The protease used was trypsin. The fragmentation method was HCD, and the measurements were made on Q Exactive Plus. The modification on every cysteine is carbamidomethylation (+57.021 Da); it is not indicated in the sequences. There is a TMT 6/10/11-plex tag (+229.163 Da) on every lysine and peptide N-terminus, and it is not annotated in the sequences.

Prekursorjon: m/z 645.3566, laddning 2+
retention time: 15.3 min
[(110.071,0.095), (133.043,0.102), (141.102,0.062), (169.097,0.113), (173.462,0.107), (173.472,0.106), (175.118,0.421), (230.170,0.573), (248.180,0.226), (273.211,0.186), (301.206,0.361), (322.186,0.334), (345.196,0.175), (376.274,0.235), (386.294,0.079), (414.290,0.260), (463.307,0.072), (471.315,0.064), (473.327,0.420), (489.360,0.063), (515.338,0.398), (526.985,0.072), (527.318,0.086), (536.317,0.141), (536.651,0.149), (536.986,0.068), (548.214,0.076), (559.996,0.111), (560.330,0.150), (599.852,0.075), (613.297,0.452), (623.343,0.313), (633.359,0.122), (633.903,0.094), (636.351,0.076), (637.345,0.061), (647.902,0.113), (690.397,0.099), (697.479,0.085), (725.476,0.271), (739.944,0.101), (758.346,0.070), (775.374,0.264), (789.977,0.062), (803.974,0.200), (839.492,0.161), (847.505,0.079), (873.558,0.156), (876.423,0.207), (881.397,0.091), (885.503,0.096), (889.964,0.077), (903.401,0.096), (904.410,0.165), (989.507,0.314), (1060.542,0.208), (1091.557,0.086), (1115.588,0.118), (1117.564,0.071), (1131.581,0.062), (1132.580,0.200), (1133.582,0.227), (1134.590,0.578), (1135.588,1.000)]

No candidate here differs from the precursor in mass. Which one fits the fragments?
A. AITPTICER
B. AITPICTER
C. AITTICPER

Answer B: AITPICTER. Compare the matched b and y ions: 8 for A, 10 for B and 8 for C.

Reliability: very strong
Peak identities: {"133.04": "imm(C(cam))", "175.12": "y1+", "230.17": "intact tag", "273.21": "a1+", "301.21": "b1+", "386.29": "a2+", "414.29": "b2+", "515.34": "b3+", "548.21": "y4-NH3+", "636.35": "prec-H2O++", "697.48": "a5+", "725.48": "b5+", "758.35": "y6-NH3+", "775.37": "y6+", "876.42": "y7+", "885.50": "b6+", "989.51": "y8+", "1115.59": "b8+"}